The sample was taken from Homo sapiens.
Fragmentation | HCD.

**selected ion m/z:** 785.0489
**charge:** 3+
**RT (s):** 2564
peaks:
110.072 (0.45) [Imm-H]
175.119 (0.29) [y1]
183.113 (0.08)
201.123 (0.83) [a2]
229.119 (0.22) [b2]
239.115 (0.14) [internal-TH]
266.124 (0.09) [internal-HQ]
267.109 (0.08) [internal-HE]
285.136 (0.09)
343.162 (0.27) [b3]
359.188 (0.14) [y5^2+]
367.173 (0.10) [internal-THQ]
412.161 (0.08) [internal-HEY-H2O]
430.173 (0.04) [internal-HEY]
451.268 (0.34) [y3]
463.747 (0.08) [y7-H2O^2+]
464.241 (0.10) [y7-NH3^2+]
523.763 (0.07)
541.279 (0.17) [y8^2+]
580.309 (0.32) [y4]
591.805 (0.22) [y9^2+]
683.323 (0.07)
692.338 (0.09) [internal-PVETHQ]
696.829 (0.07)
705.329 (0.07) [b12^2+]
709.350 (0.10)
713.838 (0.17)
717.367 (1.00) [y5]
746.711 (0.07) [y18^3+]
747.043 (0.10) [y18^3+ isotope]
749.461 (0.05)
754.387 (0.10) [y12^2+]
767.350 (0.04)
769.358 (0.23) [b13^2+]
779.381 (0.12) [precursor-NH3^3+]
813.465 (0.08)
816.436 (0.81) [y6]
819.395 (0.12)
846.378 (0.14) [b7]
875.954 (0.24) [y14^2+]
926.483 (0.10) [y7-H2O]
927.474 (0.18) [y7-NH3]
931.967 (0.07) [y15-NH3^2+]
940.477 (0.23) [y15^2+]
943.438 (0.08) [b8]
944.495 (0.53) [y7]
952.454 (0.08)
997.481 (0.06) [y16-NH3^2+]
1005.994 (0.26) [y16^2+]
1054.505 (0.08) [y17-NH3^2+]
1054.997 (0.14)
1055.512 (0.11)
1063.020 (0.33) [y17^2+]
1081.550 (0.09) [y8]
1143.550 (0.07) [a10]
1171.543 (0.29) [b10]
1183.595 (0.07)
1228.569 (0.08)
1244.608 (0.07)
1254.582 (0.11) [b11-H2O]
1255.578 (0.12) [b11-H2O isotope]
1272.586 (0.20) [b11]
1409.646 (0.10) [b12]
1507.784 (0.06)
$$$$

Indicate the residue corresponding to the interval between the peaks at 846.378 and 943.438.
A difference of 97.060 is observed; it matches proline (P), residue mass 97.053.

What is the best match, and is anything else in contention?
DLNMESRPVETHQVHEYLR
Chance of being right: 0.99
Lower-ranked matches: none in contention